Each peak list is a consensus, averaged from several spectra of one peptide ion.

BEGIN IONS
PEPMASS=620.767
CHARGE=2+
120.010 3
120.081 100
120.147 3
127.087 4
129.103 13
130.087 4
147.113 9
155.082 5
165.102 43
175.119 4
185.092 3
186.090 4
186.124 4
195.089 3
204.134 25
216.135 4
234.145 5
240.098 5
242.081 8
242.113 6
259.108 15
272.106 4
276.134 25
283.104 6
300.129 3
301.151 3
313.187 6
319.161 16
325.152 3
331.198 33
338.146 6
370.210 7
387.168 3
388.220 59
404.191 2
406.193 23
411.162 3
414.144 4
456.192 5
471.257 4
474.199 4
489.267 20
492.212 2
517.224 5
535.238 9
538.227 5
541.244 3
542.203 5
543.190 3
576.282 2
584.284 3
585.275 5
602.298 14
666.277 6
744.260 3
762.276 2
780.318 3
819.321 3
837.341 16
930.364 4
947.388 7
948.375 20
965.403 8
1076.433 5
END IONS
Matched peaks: 147.11 y1 +K, 204.13 y2 +G, 319.16 y3 +N[Deamidated], 406.19 y4 +S, 535.24 y5 +E, 666.28 y6 +M, 780.32 y7 +N, 837.34 y8 +G, 965.40 y9 +Q, 276.13 b2 +FQ, 404.19 b3 +Q, 129.10 y1-18, 130.09 y1-17, 186.12 y2-18, 301.15 y3-18, 517.22 y5-18, 947.39 y9-18, 948.38 y9-17, 474.20 y9-18^2, 538.23 y10-18^2, 259.11 b2-17, 387.17 b3-17, 186.09 QG internal, 300.13 QGN internal, 120.08 immonium F
Candidates: {"FQQGNMESN[Deamidated]GK": "99%"}
Molecular formula: C50H77N15O20S
Calculated mass: 1239.5190 Da
Matched intensity: 51%
Bond coverage: 9 of 10
Source protein: Glucose-6-phosphate isomerase (pgi, P0A6T1)
Species: Escherichia coli

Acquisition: Sampled organism(s): Escherichia coli. Frag. method: HCD.